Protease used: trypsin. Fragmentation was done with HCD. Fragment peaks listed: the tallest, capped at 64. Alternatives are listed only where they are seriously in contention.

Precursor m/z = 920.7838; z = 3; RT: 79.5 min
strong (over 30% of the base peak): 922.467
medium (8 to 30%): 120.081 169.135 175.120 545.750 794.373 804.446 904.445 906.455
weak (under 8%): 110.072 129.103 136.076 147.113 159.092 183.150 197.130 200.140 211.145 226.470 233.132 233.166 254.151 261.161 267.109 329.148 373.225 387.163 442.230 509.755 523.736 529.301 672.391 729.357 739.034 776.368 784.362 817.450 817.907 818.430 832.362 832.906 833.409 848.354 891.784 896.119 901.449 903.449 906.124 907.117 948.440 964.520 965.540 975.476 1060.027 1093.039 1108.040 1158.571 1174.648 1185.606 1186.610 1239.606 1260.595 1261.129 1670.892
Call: DVNIWSPYVSSNNVPIAPYN(+0.98)GPDLK - likely, 65%
Neutral mass: 2759.330 Da
Explained peaks:
129.103	y1-H2O
136.076	Y immonium
147.113	y1
159.092	W immonium
329.148	b3
442.230	b4
529.301	y5
904.445	y8
1185.606	y11